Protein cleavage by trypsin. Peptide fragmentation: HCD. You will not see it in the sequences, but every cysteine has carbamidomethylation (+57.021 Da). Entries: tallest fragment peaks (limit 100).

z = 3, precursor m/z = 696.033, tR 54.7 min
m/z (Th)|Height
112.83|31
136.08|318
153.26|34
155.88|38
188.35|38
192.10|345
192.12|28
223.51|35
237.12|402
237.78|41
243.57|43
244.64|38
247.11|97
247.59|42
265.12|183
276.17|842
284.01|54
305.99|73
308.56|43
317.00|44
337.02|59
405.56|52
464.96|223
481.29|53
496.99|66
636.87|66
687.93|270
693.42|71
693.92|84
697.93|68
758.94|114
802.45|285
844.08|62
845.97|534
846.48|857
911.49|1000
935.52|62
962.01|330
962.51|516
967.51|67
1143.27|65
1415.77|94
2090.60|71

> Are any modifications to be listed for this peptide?
No.

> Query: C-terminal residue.
Arginine (R).

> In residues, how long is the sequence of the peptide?
17 residues long.

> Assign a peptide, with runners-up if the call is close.
YTMSSMLLLRLSWLDTR
Probability correct: 99%

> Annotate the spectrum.
136.08 [imm(Y)] | 237.12 [a2] | 247.11 [b2-H2O] | 265.12 [b2] | 276.17 [y2] | 636.87 [y10(2+)] | 693.42 [y11(2+)] | 693.92 [y11(2+) 13C] | 758.94 [y12(2+)] | 802.45 [y13(2+)] | 845.97 [y14(2+)] | 846.48 [y14(2+) 13C] | 911.49 [y15(2+)] | 962.01 [y16(2+)] | 962.51 [y16(2+) 13C]

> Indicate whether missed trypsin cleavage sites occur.
1: after R10.

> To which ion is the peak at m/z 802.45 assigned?
What appears at m/z 802.45 is y13(2+), namely the last 13 residues (SMLLLRLSWLDTR), charge 2+.

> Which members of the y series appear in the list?
y2, y10, y11, y12, y13, y14, y15 and y16.

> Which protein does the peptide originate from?
Ligand-gated cation channel ZACN (ZACN, Q401N2), residues 79 to 95.